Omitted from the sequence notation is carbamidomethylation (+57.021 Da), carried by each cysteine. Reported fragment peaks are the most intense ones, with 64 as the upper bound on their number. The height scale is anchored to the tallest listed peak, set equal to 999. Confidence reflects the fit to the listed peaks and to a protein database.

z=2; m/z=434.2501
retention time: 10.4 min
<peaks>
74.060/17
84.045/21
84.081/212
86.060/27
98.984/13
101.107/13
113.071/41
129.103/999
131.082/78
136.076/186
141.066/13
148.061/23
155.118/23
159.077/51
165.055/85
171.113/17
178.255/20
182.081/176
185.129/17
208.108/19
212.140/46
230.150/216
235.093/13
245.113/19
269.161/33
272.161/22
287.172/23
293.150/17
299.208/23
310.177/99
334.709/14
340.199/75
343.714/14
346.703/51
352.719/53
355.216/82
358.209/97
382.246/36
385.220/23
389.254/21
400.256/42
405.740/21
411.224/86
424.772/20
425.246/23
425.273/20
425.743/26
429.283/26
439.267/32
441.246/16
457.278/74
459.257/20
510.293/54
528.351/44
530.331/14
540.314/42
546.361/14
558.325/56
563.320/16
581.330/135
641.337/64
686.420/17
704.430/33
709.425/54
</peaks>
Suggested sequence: GTKAVTKY
Probability: 99%
Formula: C39H66N10O12; Monoisotopic mass: 866.4862 Da; Mass error: -0.6 ppm; Bonds covered: 7 of 7; Peptide ends: one end was not made by the enzyme
Marked peaks:
ion	m/z
y1	182.081
y2	310.177
y3	411.224
y4	510.293
y5	581.330
y6	709.425
y6^2+	355.216
y7^2+	405.740
b2	159.077
b3	287.172
b4	358.209
b5	457.278
b6	558.325
b7	686.420
b7^2+	343.714
y2-NH3	293.150
y5-H2O	563.320
y6-NH3^2+	346.703
b2-H2O	141.066
b3-H2O	269.161
b4-H2O	340.199
b5-H2O	439.267
b6-H2O	540.314
b7-H2O^2+	334.709
a2	131.082
a5	429.283
a6	530.331
p-H2O^2+	425.246
internal AV	171.113
internal TK-H2O	212.140
internal TK	230.150
internal AVT	272.161
internal KAV	299.208
internal TKAV	400.256
imm T	74.060
imm K-NH3	84.081
imm K	101.107
imm Y	136.076

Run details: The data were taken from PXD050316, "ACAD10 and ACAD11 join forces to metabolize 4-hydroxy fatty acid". Material from Homo sapiens was analysed. Sample conditions: material: cell lysate affinity pull-down; extract: anti-HA pull-down. The enzyme used for digestion was Glu-C. Run on Orbitrap Fusion Lumos, fragmented with HCD.